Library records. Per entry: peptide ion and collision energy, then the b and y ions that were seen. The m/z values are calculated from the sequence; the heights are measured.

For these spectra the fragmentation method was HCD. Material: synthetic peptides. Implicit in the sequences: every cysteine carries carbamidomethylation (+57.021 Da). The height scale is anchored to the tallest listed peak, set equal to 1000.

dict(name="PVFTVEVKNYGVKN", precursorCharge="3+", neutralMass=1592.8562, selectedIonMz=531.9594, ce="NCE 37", ms2=[(131.081, 20, "y2++"), (133.061, 550, "y1"), (197.128, 940, "b2"), (261.156, 1000, "y2"), (344.197, 210, "b3"), (360.224, 80, "y3"), (411.727, 60, "y7++"), (417.246, 260, "y4"), (445.245, 280, "b4"), (461.261, 100, "y8++"), (525.783, 50, "y9++"), (544.313, 90, "b5"), (575.317, 130, "y10++"), (580.309, 240, "y5"), (617.827, 50, "b11++"), (625.841, 160, "y11++"), (673.356, 260, "b6"), (694.352, 310, "y6"), (699.375, 120, "y12++"), (772.424, 100, "b7"), (822.447, 230, "y7"), (921.515, 160, "y8"), (1050.558, 220, "y9"), (1149.626, 120, "y10"), (1250.674, 80, "y11")])

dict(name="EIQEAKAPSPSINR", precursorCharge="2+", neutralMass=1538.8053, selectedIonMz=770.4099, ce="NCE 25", ms2=[(571.272, 10, "b5"), (649.347, 20, "y12++"), (770.404, 1000, "b7"), (841.453, 50, "y8"), (969.548, 20, "y9"), (1040.585, 10, "y10")])

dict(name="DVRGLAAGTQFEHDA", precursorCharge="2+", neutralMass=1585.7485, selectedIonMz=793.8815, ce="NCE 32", ms2=[(205.082, 90, "y2"), (342.141, 690, "y3"), (371.204, 70, "b3"), (471.183, 110, "y4"), (541.309, 70, "b5"), (558.793, 70, "b11++"), (612.346, 120, "b6"), (618.252, 130, "y5"), (683.383, 110, "b7"), (691.844, 740, "b13++"), (736.368, 710, "y14++"), (749.358, 900, "b14++"), (841.453, 160, "b9"), (904.380, 120, "y8"), (969.511, 440, "b10"), (975.417, 110, "y9"), (1116.580, 270, "b11"), (1216.559, 80, "y12"), (1245.622, 1000, "b12")])

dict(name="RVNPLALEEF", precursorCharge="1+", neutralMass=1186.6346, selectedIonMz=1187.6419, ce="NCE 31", ms2=[(256.177, 200, "b2"), (370.220, 650, "b3"), (580.357, 210, "b5"), (651.394, 250, "b6"), (764.478, 190, "b7"), (818.429, 210, "y7"), (893.520, 1000, "b8"), (1022.563, 940, "b9")])